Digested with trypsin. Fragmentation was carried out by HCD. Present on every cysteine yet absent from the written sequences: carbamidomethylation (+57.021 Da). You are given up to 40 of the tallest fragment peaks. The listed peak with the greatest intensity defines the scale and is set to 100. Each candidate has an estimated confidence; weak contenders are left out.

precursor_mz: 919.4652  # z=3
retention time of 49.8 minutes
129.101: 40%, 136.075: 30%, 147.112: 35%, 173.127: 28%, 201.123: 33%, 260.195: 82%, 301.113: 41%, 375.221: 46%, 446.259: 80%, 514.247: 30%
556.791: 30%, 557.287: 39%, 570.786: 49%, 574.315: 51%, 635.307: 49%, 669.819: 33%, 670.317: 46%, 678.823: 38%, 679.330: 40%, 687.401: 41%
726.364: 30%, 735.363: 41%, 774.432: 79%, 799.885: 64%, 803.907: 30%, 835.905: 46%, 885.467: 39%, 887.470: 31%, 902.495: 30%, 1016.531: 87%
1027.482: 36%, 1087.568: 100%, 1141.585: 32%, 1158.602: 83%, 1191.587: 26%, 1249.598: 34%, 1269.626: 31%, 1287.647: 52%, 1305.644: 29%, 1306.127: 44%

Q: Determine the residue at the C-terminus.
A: Lysine [K].

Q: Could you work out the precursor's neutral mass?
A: It is 2755.374 Da, since (m/z − 1.00728) × 3 gives that value.

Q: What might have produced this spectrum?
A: KKHELEM(ox)DLESLEAANQSLQADLK (confidence 99%)

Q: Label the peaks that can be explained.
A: 129.101 b2 2+ | 147.112 y1 | 173.127 int SL-CO | 201.123 int SL | 260.195 y2 | 375.221 y3 | 446.259 y4 | 514.247 b8 2+ | 557.287 y5-NH3 | 570.786 b9 2+ | 574.315 y5 | 635.307 b10 2+ | 669.819 b11-H2O 2+ | 670.317 b11-NH3 2+ | 678.823 b11 2+ | 679.330 b11 2+ M+1 | 687.401 y6 | 726.364 b12-H2O 2+ | 735.363 b12 2+ | 774.432 y7 | 799.885 b13 2+ | 885.467 y8-NH3 | 902.495 y8 | 1016.531 y9 | 1027.482 b8 | 1087.568 y10 | 1141.585 y11-NH3 | 1158.602 y11 | 1191.587 b21 2+ | 1287.647 y12 | 1305.644 b23 2+ | 1306.127 y23-NH3 2+